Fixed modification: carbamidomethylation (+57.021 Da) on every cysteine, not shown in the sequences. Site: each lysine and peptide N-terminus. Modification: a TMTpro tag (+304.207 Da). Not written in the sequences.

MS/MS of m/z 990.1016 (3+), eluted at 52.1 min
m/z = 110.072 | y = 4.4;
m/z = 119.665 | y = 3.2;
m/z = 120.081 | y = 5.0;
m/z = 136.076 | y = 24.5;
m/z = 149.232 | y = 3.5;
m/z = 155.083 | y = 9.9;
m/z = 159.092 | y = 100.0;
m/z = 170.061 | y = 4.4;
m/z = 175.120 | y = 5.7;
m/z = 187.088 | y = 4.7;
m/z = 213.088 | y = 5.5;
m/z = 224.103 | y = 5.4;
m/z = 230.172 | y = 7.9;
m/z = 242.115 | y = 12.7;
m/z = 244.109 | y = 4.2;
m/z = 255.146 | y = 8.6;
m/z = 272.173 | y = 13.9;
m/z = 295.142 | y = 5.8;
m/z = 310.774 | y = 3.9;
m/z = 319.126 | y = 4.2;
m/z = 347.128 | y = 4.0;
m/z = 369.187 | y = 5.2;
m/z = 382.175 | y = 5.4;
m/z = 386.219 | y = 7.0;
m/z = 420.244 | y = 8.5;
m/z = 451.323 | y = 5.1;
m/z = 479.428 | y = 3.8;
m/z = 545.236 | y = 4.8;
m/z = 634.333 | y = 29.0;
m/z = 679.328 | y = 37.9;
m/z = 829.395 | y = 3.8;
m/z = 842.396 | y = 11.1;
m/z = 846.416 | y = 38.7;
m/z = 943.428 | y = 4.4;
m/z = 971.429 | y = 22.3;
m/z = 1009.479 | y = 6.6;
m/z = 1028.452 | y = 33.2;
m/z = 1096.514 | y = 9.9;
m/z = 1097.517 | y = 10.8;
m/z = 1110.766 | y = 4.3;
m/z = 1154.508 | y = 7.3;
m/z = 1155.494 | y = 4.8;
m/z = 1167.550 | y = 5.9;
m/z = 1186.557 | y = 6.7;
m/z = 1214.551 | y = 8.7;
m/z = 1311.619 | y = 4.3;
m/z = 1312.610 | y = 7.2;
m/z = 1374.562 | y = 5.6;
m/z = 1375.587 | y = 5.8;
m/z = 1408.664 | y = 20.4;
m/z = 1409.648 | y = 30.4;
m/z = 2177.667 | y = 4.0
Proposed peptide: DGSDYEGWCWPGSASYPDFTNPR, very strong
Modified residues: only the fixed ones
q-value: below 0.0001
Precursor neutral mass: 2967.283 Da
Stretches of unproven order: G2-D4, G12-S13, P17-D18, F19-T20
What each peak is: {"immonium W": 159.09, "y7": 846.42, "b4": 679.33, "b7": 1028.45, "y5": 634.33, "immonium Y": 136.08, "b6": 971.43, "y13": 1408.66, "y2": 272.17, "PGS internal": 242.12, "b5": 842.40, "y9 13C": 1097.52, "PG internal": 155.08, "y9": 1096.51, "b8": 1214.55, "y2-NH3": 255.15, "b1": 420.24, "y3": 386.22, "y8": 1009.48, "y10": 1167.55, "y1": 175.12, "b9": 1374.56, "PD internal": 213.09, "PGS-H2O internal": 224.10, "y3-NH3": 369.19, "immonium F": 120.08, "y12": 1311.62, "GW internal": 244.11, "y7-NH3": 829.40}

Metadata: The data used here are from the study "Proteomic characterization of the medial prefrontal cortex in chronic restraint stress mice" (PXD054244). The sample originates from Mus musculus. Sample conditions: material: medial prefrontal cortex. Proteins were proteolysed with trypsin. The instrument in this experiment was Orbitrap Fusion Lumos.